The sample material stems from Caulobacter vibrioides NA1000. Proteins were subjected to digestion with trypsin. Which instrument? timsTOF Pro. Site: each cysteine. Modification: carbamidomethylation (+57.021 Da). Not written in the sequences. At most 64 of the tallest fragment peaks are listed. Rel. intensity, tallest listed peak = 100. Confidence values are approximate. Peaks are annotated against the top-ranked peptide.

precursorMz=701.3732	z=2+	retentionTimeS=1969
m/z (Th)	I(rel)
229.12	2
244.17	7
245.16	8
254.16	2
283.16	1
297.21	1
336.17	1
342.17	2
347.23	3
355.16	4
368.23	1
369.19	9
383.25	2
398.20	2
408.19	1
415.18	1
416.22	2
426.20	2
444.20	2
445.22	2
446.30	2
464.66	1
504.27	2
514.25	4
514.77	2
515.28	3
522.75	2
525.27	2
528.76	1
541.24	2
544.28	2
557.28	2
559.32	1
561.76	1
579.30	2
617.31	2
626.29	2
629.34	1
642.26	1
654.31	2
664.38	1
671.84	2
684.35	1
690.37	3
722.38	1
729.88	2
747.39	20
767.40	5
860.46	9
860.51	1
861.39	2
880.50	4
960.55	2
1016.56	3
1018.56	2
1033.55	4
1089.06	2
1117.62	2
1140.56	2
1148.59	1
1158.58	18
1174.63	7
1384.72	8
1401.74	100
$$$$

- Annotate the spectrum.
  - y2, 244.17
- y9, 1033.55
- y10, 1148.59
- b2, 254.16
- b3, 369.19
- b5, 541.24
- b7, 767.40
- b8, 880.50
- b10, 1158.58
- y3-NH3, 342.17
- b10-H2O, 1140.56
- parent, 1401.74

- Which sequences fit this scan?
  #1 RPN(deam)GDLLIYDPK: 99%

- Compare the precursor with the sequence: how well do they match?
  Referenced to the computed m/z of 701.3723, the error is +1.3 ppm.

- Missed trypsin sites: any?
  No missed sites.

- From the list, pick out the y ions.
  y2, y9 and y10.